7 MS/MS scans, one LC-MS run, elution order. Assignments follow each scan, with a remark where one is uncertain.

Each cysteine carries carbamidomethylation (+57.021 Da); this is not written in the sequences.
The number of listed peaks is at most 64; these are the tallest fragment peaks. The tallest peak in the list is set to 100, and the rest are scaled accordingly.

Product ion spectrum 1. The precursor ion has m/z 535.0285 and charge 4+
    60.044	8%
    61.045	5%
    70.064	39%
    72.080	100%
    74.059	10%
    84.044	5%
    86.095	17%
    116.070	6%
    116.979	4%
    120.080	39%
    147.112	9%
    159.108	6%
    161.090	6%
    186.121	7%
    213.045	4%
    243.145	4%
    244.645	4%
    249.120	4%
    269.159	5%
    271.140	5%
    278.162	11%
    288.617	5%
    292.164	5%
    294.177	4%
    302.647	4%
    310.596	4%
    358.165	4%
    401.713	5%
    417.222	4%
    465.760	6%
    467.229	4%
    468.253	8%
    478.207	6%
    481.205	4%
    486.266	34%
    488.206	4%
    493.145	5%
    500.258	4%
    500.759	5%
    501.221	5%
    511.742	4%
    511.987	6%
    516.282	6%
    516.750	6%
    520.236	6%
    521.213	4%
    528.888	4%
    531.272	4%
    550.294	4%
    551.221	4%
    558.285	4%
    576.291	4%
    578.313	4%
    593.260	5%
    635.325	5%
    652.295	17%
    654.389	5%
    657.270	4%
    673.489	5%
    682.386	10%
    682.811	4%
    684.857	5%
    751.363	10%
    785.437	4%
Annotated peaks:
- Imm-S, 60.044
- Imm-P, 70.064
- Imm-V, 72.080
- y1^2, 74.059
- Imm-E-H2O, 84.044
- b2-NH3^2, 120.080
- y1, 147.112
- int VGN, 271.140
- b5^2, 292.164
- y2, 294.177
- b8^2, 465.760
- b4-H2O, 468.253
- b4, 486.266
- b9-H2O^2, 500.258
- b9-NH3^2, 500.759
- y4-H2O, 520.236
- b10-NH3^2, 550.294
- b11-H2O^2, 578.313
- b12-H2O^2, 635.325
- y5, 652.295
- a6, 654.389
- b6, 682.386
- b13-H2O^2, 684.857
- y6, 751.363
Ranking:
1. RVETPVFTSVGNVVNDEFK (probable)
Mods: none | Formula: C95H149N25O31 | Intensity explained: 63% | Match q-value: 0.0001 | Stretches of unproven order: R1-T4, F7-T8, S9-V13, N15-E17

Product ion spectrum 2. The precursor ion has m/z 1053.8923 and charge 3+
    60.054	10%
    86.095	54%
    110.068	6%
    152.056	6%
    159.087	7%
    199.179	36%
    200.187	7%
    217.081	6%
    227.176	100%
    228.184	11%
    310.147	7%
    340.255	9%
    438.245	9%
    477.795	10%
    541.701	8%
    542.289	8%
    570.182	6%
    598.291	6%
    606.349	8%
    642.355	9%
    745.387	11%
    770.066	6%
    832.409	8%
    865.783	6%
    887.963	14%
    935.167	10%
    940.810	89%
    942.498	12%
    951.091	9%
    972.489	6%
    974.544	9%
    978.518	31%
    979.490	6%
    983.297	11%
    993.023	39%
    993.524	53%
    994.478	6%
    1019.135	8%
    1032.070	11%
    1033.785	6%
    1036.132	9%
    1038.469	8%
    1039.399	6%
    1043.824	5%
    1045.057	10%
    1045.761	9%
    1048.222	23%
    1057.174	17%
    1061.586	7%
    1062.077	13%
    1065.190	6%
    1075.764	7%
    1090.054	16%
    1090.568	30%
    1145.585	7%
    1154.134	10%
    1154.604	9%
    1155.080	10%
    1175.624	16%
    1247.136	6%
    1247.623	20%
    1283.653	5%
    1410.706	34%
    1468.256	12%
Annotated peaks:
- Imm-L/I, 86.095
- a2, 199.179
- b2, 227.176
- b3, 340.255
- y8^2, 477.795
- y10^2, 606.349
- y12^2, 745.387
- y15^2, 887.963
- y24^3, 940.810
- y17^2, 993.023
- y17^2 13C, 993.524
- precursor-NH3^3, 1048.222
- y19^2, 1090.054
- y20-NH3^2, 1145.585
- b10, 1175.624
- y21^2, 1247.136
- y24^2, 1410.706
Ranking:
1. ILLPETWQGHPLGLDYDQERPQIATLR (probable)
Mods: none | Formula: C143H223N39O42 | Intensity explained: 54% | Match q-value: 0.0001 | Stretches of unproven order: P4-T6, W7-Q8, G9-H10, P11-L12, G13-D15, Y16-D17, Q18-E19, R20-R27

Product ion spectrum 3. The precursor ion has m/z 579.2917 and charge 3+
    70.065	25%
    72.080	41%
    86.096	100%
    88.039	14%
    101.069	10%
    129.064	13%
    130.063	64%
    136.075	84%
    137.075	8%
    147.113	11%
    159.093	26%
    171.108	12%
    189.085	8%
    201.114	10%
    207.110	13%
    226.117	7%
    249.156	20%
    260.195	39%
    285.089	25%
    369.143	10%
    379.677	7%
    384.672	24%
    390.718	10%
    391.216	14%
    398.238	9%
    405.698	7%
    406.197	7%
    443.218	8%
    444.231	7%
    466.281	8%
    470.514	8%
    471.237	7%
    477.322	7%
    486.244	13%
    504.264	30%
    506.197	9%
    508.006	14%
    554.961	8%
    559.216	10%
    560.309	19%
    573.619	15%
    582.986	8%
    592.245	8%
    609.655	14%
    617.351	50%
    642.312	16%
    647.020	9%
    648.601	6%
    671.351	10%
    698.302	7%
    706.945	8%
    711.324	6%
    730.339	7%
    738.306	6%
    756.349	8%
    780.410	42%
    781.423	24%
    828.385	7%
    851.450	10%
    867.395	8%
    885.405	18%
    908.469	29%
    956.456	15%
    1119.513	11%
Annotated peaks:
- Imm-V, 72.080
- Imm-L/I, 86.096
- Imm-D, 88.039
- int GA, 129.064
- Imm-Y, 136.075
- y1, 147.113
- Imm-W, 159.093
- y2, 260.195
- y6^2, 390.718
- b4, 398.238
- int YIE, 406.197
- y4, 504.264
- int QEDW, 559.216
- precursor-NH3^3, 573.619
- y5, 617.351
- b6, 642.312
- y6, 780.410
- b7, 828.385
- y7, 851.450
- b8-H2O, 867.395
- b8, 885.405
- y8, 908.469
- b9, 956.456
- b10, 1119.513
Ranking:
1. IGVQEDWGAYIEDLK (secure)
Mods: none | Formula: C79H118N18O26 | Intensity explained: 56% | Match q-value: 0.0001 | Stretches of unproven order: I1-Q4, E5-D6, E12-D13

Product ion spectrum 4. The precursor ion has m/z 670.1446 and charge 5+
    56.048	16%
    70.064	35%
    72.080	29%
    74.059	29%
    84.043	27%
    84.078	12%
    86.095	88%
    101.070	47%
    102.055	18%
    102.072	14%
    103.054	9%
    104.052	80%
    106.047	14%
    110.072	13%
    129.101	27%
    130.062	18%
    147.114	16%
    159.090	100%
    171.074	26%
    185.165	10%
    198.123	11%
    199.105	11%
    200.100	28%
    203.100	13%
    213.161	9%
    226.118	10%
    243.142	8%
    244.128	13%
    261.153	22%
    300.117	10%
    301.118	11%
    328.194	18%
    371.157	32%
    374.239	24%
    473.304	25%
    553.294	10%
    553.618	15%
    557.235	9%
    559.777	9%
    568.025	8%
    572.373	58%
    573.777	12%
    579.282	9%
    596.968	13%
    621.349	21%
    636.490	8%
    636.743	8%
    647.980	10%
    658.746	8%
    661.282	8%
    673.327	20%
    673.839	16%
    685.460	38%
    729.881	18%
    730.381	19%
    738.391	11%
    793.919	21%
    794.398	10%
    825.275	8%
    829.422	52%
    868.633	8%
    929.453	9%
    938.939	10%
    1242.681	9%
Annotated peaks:
- Imm-P, 70.064
- Imm-V, 72.080
- y1^2, 74.059
- Imm-E-H2O, 84.043
- Imm-L/I, 86.095
- Imm-Q, 101.070
- Imm-E, 102.055
- Imm-M, 104.052
- Imm-H, 110.072
- y1-H2O, 129.101
- y1, 147.114
- Imm-W, 159.090
- int LV-CO, 185.165
- int PT, 199.105
- int LV, 213.161
- y2-NH3, 244.128
- y2, 261.153
- int PTGD, 371.157
- y3, 374.239
- y4, 473.304
- b15^3, 553.294
- int PTGDW, 557.235
- y5, 572.373
- b10^2, 573.777
- b16^3, 596.968
- y11^2, 621.349
- b12^2, 673.327
- y6, 685.460
- b13^2, 729.881
- b13^2 13C, 730.381
- b14^2, 793.919
- b15^2, 829.422
- b17-H2O^2, 929.453
Ranking:
1. IDVHYNPGHIQAIQAMSTEPTGDWLVVLNK (probable)
Mods: none | Formula: C150H232N40O45S | Intensity explained: 72% | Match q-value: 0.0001 | Stretches of unproven order: I1-I10, Q11-A12, S17-E19, P20-W24

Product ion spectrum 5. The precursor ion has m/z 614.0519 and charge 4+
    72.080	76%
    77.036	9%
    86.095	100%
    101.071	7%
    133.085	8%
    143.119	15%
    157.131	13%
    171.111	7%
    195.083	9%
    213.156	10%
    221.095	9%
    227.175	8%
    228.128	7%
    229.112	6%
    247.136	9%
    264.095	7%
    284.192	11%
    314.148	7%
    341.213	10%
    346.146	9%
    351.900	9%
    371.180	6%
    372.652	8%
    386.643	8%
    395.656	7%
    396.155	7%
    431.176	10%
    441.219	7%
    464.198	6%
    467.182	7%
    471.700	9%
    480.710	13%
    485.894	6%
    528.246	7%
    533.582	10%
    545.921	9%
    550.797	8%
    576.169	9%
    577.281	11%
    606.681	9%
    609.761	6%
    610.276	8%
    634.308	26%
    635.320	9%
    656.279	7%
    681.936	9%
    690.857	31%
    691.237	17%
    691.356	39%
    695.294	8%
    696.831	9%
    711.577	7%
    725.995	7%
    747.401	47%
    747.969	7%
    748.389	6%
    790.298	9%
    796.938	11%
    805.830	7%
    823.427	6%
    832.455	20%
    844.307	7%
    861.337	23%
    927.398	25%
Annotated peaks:
- Imm-V, 72.080
- Imm-L/I, 86.095
- a1, 101.071
- int VA-CO, 143.119
- int VA, 171.111
- int IL, 227.175
- y5^2, 371.180
- y3, 441.219
- y7^2, 464.198
- y9^2, 577.281
- y10^2, 634.308
- y11^2, 690.857
- b6, 691.237
- y11^2 13C, 691.356
- y12^2, 747.401
- b7, 790.298
- y13^2, 796.938
- y14^2, 832.455
- b8-NH3, 844.307
- b8, 861.337
- y7, 927.398
Ranking:
1. QM[+15.9949]NEDGVAVILNLLGEHYHER (secure)
Mods: oxidation on M2 | Formula: C105H165N31O35S | Intensity explained: 58% | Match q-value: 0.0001 | Stretches of unproven order: Q1-G6, G15-E16, H17-Y18, H19-R21

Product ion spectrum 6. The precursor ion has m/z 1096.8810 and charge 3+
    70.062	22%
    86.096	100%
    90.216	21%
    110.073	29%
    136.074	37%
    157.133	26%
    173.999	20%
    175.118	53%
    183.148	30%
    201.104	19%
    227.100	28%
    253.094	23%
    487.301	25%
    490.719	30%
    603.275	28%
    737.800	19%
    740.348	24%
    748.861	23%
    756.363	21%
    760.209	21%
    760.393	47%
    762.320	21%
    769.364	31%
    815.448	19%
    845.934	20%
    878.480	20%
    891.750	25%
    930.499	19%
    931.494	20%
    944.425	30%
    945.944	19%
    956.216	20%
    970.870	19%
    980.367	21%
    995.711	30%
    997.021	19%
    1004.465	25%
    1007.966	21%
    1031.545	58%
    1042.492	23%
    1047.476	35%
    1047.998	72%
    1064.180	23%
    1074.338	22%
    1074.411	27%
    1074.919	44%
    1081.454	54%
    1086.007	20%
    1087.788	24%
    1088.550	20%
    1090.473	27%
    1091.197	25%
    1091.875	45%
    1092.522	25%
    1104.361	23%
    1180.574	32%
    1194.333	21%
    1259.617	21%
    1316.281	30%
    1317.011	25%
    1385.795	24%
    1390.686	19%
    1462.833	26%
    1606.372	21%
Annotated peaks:
- Imm-P, 70.062
- Imm-L/I, 86.096
- Imm-H, 110.073
- Imm-Y, 136.074
- y1, 175.118
- y4, 487.301
- b6, 760.393
- b8, 930.499
- b8 13C, 931.494
- y9, 1031.545
- precursor-NH3^3, 1091.197
- y12, 1390.686
Ranking:
1. IRDFLDGLPEALEEYHDMITSNEILQAR (uncertain)

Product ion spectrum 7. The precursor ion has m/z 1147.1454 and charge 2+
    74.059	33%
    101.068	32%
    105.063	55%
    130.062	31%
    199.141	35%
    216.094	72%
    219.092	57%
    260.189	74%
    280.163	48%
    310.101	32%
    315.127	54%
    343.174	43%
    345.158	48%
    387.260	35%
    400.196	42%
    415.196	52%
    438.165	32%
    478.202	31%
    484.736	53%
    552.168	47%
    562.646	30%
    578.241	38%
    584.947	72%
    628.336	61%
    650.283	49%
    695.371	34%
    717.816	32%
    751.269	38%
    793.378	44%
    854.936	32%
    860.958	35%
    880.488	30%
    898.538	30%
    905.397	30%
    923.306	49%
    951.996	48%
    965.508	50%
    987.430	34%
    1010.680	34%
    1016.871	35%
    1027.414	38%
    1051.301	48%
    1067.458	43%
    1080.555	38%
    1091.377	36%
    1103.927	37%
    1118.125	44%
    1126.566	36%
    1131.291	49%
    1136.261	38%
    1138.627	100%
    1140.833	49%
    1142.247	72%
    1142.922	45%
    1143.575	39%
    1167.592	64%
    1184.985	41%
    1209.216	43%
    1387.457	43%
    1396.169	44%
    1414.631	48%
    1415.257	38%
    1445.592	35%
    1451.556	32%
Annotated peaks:
- Imm-T, 74.059
- b3, 343.174
- b16^2, 860.958
- b8, 880.488
- b18-H2O^2, 951.996
- b10, 1080.555
- precursor-NH3^2, 1138.627
- b11, 1167.592
Ranking:
1. [+42.0106]-SGRPLDVLEASLDEPVTVLLK (favoured)
2. SGRPLDVLEASLDEPVTVLLK[+42.0106] (outside chance)
Positional isomers that this scan does not fully resolve.

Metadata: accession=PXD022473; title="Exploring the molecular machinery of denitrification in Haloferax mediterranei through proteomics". The sample comes from Haloferax mediterranei ATCC 33500. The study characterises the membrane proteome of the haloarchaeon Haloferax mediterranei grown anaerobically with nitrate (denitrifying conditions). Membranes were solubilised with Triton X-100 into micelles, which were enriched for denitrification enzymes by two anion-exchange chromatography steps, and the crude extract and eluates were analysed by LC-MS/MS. The protein sample was treated with trypsin for digestion. Peptide fragmentation: CID.